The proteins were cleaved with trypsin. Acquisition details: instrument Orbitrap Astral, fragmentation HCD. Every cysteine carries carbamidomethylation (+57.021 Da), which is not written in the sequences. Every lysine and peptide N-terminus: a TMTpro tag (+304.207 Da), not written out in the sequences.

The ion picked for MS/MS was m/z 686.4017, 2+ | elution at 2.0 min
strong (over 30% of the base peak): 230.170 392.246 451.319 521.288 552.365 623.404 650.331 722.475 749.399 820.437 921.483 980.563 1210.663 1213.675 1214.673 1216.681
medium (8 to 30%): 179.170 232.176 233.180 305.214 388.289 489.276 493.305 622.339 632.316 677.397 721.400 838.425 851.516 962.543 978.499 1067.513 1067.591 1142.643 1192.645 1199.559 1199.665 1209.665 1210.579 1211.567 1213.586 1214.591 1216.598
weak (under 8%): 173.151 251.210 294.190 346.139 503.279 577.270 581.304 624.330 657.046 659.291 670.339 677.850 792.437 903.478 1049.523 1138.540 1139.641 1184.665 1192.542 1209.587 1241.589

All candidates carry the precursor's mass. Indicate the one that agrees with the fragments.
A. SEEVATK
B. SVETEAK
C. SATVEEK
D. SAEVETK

Answer: A

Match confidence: 0.99
Fragment assignments: 305.214 -> tag ion, 392.246 -> b1, 451.319 -> y1, 503.279 -> b2-H2O, 521.288 -> b2, 552.365 -> y2, 622.339 -> a3, 623.404 -> y3, 632.316 -> b3-H2O, 650.331 -> b3, 677.397 -> p-H2O++, 721.400 -> a4, 722.475 -> y4, 749.399 -> b4, 792.437 -> a5, 820.437 -> b5, 851.516 -> y5, 903.478 -> b6-H2O, 921.483 -> b6, 962.543 -> y6-H2O, 980.563 -> y6